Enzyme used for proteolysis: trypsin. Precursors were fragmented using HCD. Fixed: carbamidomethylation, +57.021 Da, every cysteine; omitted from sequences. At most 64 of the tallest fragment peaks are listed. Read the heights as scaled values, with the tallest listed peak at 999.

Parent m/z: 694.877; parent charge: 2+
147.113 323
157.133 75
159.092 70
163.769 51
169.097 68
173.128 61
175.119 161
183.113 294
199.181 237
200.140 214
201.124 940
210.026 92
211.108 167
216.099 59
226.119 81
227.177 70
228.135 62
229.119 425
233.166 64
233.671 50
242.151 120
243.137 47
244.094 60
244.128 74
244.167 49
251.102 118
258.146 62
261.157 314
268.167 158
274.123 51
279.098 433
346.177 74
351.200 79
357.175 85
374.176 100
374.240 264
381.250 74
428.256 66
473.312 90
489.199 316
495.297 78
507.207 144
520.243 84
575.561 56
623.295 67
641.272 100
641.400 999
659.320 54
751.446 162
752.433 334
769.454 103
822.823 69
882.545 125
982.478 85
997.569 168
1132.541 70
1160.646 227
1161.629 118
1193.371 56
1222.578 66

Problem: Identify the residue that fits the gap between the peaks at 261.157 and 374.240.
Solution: The match is leucine or isoleucine (L/I): gap 113.083, residue mass 113.084.

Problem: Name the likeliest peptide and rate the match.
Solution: EVYDIQPAVINK
ID confidence: very high
Competing matches: none

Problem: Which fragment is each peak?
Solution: 147.113: y1+ | 169.097: int PA | 200.140: int IN-CO | 201.124: a2+ | 211.108: b2-H2O+ | 226.119: int QP | 228.135: int IN | 229.119: b2+ | 242.151: int IQ | 244.128: y2-NH3+ | 251.102: int YD-CO | 261.157: y2+ | 268.167: int PAV | 279.098: int YD | 357.175: int DIQ | 374.176: b3-H2O+ | 374.240: y3+ | 381.250: int PAVI | 473.312: y4+ | 489.199: b4-H2O+ | 495.297: int PAVIN | 507.207: b4+ | 520.243: int YDIQ | 641.400: y6+ | 752.433: y7-NH3+ | 769.454: y7+ | 882.545: y8+ | 997.569: y9+ | 1160.646: y10+

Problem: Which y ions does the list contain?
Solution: y1, y2, y3, y4, y6, y7, y8, y9 and y10.

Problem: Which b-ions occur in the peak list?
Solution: b2 and b4.

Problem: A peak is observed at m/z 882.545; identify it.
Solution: The signal at m/z 882.545 corresponds to y8+, namely the last 8 residues (IQPAVINK), charge 1+.